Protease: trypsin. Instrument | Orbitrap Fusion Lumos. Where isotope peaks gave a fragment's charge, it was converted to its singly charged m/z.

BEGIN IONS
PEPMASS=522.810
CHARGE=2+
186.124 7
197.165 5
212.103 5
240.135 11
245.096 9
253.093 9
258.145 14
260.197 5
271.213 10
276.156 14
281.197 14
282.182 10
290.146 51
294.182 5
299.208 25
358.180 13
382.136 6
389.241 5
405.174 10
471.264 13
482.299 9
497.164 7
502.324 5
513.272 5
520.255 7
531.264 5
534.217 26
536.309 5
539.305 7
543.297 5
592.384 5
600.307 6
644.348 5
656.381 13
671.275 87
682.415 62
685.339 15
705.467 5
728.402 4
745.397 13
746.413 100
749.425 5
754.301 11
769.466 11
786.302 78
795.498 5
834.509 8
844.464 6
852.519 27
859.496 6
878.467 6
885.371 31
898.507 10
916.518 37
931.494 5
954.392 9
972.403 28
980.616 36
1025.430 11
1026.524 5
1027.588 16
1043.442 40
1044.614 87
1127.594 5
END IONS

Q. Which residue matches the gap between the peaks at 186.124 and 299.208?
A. That is a gap of 113.084, so it matches leucine or isoleucine (L/I) (residue mass 113.084).

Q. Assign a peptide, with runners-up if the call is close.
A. {"KGIPM[Oxidation]LIEK": "99%"}

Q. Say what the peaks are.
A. 186.12 = b2 | 258.15 = y2-H2O | 271.21 = a3 | 276.16 = y2 | 281.20 = b3-H2O | 282.18 = b3-NH3 | 299.21 = b3 | 358.18 = internal IPM[Oxidation] | 389.24 = y3 | 471.26 = internal IPM[Oxidation]L | 502.32 = y4 | 543.30 = b5 | 592.38 = b6-CH4SO | 600.31 = internal PM[Oxidation]LIE | 656.38 = b6 | 682.42 = y6-CH4SO | 705.47 = b7-CH4SO | 728.40 = y6-H2O | 746.41 = y6 | 769.47 = b7 | 795.50 = y7-CH4SO | 834.51 = b8-CH4SO | 852.52 = y8-CH4SO | 859.50 = y7 | 898.51 = b8 | 916.52 = y8 | 1044.61 = p